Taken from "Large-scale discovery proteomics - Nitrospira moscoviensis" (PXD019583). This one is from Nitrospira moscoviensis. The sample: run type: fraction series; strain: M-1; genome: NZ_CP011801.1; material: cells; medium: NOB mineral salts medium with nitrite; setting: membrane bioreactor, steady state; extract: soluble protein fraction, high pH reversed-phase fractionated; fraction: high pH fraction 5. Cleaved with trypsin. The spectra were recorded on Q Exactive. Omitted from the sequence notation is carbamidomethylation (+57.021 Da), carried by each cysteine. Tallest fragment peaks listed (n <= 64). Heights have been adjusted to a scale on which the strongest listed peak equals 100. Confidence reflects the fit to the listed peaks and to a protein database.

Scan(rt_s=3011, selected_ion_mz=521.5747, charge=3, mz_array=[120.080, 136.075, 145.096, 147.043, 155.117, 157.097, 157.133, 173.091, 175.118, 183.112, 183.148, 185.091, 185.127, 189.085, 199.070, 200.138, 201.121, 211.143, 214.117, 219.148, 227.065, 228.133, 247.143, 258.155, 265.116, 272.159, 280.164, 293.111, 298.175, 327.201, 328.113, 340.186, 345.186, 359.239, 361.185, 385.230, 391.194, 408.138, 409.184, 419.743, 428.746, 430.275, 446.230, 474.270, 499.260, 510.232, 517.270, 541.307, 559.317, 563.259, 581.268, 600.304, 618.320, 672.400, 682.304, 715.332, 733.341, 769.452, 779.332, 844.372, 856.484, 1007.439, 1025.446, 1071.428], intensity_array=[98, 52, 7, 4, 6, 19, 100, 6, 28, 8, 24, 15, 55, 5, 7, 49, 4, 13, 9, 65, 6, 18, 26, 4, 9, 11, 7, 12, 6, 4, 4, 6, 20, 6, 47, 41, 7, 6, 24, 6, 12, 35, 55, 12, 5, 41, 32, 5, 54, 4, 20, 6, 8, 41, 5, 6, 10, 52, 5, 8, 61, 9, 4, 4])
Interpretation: FVNIYEDTATSM[+15.9949]R
Estimated confidence: 99%
Calculated monoisotopic mass: 1561.7083 Da | Matched intensity: 43% | Neutral mass: 1561.702 Da | Order not shown by the fragments: F1-V2, Y5-T8, S11-M12
Assigned peaks: 120.080 [imm. F], 136.075 [imm. Y], 175.118 [y(1)], 219.148 [a(2)], 247.143 [b(2)], 258.155 [y(2)-64], 327.201 [internal-VNI], 345.186 [y(3)-64], 361.185 [b(3)], 391.194 [internal-NIY], 408.138 [internal-YED], 409.184 [y(3)], 446.230 [y(4)-64], 474.270 [b(4)], 510.232 [y(4)], 517.270 [y(5)-64], 563.259 [y(5)-18], 581.268 [y(5)], 618.320 [y(6)-64], 733.341 [y(7)-64], 779.332 [y(7)-18], 1025.446 [y(9)-64], 1071.428 [y(9)-18]
Probably mixed in: AISPLEAAIR/2 at m/z 520.81, with 185.127 [b(2)], 272.159 [b(3)], 359.239 [y(3)], 430.275 [y(4)], 559.317 [y(5)], 672.400 [y(6)], 769.452 [y(7)], 856.484 [y(8)]